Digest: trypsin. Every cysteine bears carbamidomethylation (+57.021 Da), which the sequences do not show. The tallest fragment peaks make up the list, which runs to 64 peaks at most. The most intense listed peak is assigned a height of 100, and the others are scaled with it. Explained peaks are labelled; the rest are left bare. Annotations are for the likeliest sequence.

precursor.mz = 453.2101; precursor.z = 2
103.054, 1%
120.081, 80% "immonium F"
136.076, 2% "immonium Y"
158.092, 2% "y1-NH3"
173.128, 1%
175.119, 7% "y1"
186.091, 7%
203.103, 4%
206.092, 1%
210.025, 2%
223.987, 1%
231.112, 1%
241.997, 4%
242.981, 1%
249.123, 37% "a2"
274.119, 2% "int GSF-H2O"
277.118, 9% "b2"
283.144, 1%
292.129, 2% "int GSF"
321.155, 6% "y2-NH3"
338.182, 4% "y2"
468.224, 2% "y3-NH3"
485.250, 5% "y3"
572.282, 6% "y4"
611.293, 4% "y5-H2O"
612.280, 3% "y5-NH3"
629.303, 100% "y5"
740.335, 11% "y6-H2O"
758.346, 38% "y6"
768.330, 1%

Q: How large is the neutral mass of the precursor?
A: 904.406 Da = 2 × (m/z − 1.00728).

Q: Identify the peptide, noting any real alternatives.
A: FEGSFYR
Certainty: 0.99
Lower-ranked matches: none in contention

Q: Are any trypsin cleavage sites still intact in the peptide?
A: No site was missed.

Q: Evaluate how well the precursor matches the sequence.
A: The theoretical value, m/z 453.2112, yields a relative error of -2.5 ppm.

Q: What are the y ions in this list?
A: y1, y2, y3, y4, y5 and y6.